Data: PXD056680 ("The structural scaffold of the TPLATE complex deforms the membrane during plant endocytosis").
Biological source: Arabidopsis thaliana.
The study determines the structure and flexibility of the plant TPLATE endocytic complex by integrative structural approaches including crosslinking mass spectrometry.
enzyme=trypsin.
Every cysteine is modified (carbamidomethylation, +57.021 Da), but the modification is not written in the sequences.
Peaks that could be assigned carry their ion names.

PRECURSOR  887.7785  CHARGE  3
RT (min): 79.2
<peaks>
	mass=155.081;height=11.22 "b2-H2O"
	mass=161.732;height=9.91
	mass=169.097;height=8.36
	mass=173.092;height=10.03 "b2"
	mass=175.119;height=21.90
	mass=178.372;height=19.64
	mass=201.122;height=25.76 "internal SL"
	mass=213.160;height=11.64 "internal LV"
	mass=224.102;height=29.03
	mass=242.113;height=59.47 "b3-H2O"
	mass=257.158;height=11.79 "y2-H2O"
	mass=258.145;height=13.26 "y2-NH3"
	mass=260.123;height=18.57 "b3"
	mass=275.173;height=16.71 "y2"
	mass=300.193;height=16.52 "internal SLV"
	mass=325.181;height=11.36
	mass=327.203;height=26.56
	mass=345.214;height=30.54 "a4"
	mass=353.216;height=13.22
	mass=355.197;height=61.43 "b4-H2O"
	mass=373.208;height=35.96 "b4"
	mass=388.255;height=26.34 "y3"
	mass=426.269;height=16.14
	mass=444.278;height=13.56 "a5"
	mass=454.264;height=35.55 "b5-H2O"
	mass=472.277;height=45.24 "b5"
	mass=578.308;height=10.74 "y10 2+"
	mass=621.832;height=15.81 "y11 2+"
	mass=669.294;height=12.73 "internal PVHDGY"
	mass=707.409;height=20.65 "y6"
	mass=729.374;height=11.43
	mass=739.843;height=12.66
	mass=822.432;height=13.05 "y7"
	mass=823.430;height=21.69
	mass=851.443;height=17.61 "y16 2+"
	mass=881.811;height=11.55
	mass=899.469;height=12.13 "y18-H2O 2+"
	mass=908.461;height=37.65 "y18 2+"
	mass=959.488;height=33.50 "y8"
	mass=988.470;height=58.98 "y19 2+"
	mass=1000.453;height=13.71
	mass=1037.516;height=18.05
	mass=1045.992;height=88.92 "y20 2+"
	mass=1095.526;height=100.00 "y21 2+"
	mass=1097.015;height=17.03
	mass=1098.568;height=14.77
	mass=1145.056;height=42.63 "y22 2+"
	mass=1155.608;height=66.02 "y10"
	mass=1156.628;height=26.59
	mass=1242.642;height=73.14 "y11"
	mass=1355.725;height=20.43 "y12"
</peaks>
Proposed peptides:
1. ATSLVVDCGGGSTTISPVHDGYVLQK (99%)
Modifications: only the fixed ones | Chemical formula: C114H185N31O40S | Calculated mass: 2660.3116 Da | Bonds covered: 16 of 25 | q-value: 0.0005 | Measured neutral mass: 2660.314 Da | Residues the ladder does not order: A1-T2, G11-T14, P17-V18, G21-V23, Q25-K26